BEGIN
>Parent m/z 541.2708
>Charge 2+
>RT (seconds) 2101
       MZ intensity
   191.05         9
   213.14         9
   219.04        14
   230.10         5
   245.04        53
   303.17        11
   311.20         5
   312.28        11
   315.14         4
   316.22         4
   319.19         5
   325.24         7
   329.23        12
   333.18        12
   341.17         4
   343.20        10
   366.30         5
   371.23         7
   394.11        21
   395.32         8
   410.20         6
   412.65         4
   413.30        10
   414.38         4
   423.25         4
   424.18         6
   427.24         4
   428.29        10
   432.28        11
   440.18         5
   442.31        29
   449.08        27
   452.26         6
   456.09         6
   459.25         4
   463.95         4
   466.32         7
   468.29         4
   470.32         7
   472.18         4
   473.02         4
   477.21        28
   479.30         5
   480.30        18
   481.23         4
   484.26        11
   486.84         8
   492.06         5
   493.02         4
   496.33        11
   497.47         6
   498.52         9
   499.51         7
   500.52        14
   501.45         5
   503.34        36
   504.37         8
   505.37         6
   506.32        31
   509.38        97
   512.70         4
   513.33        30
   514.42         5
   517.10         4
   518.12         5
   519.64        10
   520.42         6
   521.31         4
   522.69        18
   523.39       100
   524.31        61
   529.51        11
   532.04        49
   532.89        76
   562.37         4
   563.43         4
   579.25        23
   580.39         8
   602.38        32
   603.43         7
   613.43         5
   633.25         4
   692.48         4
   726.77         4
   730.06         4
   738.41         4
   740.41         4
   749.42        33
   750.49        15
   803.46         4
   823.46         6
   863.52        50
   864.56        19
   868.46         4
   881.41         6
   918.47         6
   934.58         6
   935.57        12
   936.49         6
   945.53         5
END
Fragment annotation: {"863.52": "y8", "532.04": "p-18^2+", "503.34": "y5", "749.42": "y7", "602.38": "y6", "579.25": "b5", "864.56": "y8 13C", "480.30": "b4", "750.49": "y7 13C", "219.04": "b2", "333.18": "b3", "935.57": "b9", "432.28": "y4", "303.17": "y3", "191.05": "a2", "504.37": "y5 13C", "580.39": "b5 13C", "603.43": "y6 13C", "934.58": "y9", "918.47": "b9-17", "936.49": "b9 13C", "452.26": "a4", "562.37": "b5-17", "315.14": "b3-18", "481.23": "b4 13C"}
Shortlist:
* M[+15.9949]ANFVAEGVK (secure)
Precursor mass error: -0.3 ppm
Bonds covered: 8 of 9
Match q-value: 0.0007
Measured neutral mass: 1080.527 Da
Order taken from the database: G8-V9

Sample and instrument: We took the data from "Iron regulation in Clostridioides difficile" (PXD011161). The specimen is from Clostridioides difficile 050-P50-2011. Conditions of this sample: material: cells (cytoplasmic proteome); genotype: wild type; treatment: high iron; dose: 15 µM iron; time: exponential growth phase; medium: Clostridium difficile minimal medium (CDMM). Digestion protease: trypsin. Instrument and fragmentation method: LTQ Orbitrap Elite, CID. Fragment tolerance: 0.5 m/z.